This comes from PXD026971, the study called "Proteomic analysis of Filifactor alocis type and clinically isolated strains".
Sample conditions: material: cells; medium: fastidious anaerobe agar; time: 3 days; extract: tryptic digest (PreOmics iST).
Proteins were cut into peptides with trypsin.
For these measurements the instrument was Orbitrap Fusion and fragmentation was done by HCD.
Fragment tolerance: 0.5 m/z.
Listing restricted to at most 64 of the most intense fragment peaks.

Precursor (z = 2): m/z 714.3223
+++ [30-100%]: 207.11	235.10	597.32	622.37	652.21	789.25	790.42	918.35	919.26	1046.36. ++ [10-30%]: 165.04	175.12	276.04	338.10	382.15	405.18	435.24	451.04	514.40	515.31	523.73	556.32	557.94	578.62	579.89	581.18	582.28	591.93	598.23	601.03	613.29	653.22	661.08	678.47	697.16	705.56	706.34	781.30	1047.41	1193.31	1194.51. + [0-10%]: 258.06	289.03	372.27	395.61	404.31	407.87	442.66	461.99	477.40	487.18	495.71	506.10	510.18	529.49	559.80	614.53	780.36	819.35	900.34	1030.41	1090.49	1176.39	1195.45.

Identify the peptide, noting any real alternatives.
- AYFQEHAENYR | 99%

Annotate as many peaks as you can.
175.12,y1
207.11,a2
235.10,b2
338.10,y2
382.15,b3
510.18,b4
523.73,y8(2+)
581.18,y4
597.32,y9(2+)
652.21,y5
653.22,y5 iso1
789.25,y6
790.42,y6 iso1
900.34,y7-H2O
918.35,y7
919.26,y7 iso1
1046.36,y8
1047.41,y8 iso1
1090.49,b9
1176.39,y9-NH3
1193.31,y9